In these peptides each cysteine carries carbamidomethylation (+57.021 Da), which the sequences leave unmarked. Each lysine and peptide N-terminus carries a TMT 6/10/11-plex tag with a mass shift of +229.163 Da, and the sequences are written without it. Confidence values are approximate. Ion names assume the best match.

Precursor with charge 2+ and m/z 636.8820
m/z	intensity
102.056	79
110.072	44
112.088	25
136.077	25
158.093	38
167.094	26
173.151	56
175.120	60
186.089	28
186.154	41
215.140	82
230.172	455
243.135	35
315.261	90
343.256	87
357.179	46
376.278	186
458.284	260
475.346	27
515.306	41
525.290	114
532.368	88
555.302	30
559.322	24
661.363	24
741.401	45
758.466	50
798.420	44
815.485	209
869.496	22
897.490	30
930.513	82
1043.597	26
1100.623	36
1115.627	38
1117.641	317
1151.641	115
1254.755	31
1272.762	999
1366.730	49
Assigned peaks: {"102.056": "E immonium", "230.172": "intact tag", "315.261": "a1", "343.256": "b1", "376.278": "y1", "458.284": "b2", "475.346": "y2", "515.306": "b3", "532.368": "y3", "741.401": "b5", "758.466": "y5", "798.420": "b6", "815.485": "y6", "869.496": "a7", "897.490": "b7", "930.513": "y7", "1272.762": "p"}
Top candidate: IDGPEGVK
Conf.: very high
Alternative assignments: -
PTMs: only the fixed ones
Molecular formula: C51[13C]8H99N11[15N]2O17
Calculated mass: 1271.7491 Da
Precursor mass error: +0.3 ppm
Backbone bonds with an ion: 6 of 7
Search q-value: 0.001
Protein match: Formate-dependent phosphoribosylglycinamide formyltransferase (purT, Q0KAH8)
Location: 170-177
Taxon: Cupriavidus necator
Neutral mass: 1271.749 Da

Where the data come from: Sample from Cupriavidus necator H16. Experimental condition: strain: H16; material: cells. Enzymatic digestion was performed using trypsin. Run on Q Exactive. Multiply charged fragments may be listed at their singly charged m/z, since the data were charge-deconvoluted.